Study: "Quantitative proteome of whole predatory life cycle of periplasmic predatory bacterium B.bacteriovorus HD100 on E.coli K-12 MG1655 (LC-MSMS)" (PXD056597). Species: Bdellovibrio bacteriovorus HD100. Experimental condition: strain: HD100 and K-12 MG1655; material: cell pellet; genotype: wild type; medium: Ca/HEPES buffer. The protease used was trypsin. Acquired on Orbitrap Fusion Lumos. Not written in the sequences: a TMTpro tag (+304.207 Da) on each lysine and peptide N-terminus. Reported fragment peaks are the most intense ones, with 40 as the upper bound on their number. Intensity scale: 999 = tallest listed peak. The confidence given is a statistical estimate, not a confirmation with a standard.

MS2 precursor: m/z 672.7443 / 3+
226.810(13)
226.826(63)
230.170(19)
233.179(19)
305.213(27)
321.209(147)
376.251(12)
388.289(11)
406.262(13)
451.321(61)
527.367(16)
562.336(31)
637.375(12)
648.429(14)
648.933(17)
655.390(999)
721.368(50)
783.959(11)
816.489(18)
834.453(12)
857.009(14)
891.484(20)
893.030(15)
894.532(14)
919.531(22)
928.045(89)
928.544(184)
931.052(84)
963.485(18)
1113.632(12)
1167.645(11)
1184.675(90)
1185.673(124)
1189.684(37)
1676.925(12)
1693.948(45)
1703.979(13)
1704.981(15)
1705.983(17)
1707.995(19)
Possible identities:
1. TEADLEGLKK (confidence 90%)
Formula: C71[13C]21H157N15[15N]6O27 | Theoretical neutral mass: 2015.2084 Da | Error: +1.3 ppm | Share of listed intensity explained: 9%
Explained peaks: y1 451.321, b4 721.368, cleaved tag 305.213, y6²⁺ 13C 648.933, y4²⁺ 527.367, y6²⁺ 648.429, b1 406.262, b5 834.453